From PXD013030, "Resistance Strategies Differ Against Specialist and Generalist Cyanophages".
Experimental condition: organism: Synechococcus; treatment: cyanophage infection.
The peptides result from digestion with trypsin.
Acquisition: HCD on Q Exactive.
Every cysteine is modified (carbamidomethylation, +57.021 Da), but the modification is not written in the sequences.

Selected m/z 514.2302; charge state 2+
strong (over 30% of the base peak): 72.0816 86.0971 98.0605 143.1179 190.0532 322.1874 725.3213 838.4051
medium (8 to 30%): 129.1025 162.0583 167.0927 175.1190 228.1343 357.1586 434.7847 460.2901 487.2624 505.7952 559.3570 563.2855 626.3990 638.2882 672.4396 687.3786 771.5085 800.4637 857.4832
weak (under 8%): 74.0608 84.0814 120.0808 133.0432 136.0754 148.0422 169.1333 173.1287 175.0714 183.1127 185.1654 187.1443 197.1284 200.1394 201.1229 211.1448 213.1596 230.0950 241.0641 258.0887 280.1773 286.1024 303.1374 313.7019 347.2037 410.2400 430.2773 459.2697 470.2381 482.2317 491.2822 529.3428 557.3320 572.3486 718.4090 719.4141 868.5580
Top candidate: (ac)-M(ox)ISSNDFR
Conf.: 99%
Monoisotopic mass: 1026.4440 Da | Intensity explained: 37% | Cleavages seen: 5 of 7 | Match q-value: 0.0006 | Residues the ladder does not order: S4-D6
What each peak is: 86.10 is imm. L/I, 120.08 is imm. F, 162.06 is a1, 175.12 is y1, 190.05 is b1, 303.14 is b2, 322.19 is y2, 482.23 is parent-CH4SO++, 638.29 is y5, 725.32 is y6, 838.41 is y7
Looks chimeric with: CPVIVLTAR, 2+, precursor 514.80. Ions: 258.09 is b2, 347.20 is y3, 357.16 is b3, 460.29 is y4, 559.36 is y5, 672.44 is y6, 771.51 is y7, 868.56 is y8